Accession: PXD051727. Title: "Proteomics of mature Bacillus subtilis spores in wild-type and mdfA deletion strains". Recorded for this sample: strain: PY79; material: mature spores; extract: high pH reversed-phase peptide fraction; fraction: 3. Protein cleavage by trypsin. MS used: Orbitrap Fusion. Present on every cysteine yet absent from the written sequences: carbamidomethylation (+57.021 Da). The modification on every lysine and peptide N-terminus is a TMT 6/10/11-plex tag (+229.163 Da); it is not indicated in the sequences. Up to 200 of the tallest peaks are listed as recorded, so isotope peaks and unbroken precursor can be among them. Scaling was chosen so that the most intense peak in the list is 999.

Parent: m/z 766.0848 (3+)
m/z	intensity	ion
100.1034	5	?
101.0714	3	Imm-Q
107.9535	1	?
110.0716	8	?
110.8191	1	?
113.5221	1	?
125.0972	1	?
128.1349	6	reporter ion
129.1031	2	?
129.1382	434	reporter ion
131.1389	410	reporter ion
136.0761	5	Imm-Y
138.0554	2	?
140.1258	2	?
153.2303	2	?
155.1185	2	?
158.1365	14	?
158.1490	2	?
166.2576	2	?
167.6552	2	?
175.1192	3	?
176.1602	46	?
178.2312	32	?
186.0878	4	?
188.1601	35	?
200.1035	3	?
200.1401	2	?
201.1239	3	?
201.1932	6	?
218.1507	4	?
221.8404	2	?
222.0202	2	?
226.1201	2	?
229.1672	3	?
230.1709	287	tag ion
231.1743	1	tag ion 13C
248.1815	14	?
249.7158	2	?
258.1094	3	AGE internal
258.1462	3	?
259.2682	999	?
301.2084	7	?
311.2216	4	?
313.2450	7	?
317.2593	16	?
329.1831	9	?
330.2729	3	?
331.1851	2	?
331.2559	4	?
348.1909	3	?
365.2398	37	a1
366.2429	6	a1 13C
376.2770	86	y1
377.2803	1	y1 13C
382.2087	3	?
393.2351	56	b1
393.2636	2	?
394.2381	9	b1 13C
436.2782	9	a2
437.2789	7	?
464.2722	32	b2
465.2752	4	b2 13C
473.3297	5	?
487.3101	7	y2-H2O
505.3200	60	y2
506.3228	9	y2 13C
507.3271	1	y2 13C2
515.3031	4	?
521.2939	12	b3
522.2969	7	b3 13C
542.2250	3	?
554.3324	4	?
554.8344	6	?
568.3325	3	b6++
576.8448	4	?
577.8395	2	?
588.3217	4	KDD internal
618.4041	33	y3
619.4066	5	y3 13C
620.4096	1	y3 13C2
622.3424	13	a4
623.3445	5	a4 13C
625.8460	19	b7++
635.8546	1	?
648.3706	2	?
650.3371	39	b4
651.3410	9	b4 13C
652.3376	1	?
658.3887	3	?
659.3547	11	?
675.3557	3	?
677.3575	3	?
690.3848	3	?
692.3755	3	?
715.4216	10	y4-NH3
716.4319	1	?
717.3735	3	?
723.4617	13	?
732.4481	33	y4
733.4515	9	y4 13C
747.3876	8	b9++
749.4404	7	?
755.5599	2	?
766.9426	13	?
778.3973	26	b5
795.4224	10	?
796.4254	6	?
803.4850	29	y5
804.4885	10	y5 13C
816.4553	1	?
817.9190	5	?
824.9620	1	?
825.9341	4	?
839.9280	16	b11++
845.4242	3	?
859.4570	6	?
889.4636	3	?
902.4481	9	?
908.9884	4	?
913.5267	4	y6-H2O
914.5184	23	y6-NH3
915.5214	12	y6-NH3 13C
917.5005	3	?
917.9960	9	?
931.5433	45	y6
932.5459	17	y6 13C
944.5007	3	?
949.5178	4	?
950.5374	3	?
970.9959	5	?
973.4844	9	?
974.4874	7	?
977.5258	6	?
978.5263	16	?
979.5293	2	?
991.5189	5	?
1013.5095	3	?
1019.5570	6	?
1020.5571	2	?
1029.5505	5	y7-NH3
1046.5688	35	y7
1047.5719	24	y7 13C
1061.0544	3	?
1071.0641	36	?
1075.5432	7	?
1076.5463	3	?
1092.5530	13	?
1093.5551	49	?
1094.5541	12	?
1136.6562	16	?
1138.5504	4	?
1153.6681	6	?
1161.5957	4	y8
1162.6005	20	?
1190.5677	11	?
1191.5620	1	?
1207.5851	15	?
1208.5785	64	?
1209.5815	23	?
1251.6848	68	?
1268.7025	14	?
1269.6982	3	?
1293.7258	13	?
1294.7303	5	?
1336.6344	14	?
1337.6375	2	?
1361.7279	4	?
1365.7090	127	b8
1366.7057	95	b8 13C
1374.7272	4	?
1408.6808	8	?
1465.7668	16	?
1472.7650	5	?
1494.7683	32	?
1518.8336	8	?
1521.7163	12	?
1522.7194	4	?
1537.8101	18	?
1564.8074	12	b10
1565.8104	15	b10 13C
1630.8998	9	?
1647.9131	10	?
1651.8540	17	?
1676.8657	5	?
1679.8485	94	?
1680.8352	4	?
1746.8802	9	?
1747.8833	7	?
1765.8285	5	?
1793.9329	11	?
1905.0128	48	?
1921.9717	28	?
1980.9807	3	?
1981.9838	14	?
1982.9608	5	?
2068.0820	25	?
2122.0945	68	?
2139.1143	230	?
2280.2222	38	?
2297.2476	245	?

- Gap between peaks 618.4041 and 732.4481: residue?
  That is a gap of 114.0440, so it matches asparagine (N) (residue mass 114.0429).

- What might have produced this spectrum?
  - YAGEQKDDQANIEK (99%)

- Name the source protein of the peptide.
  dITP/XTP pyrophosphatase (ysnA, P94558), residues 92 to 105.

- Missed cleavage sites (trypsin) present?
  1 found, after K6.

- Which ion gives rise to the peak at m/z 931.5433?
  The ion y6 accounts for m/z 931.5433: the last 6 residues (QANIEK), charge 1+.

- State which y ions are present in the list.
  y1, y2, y3, y4, y5, y6, y7 and y8.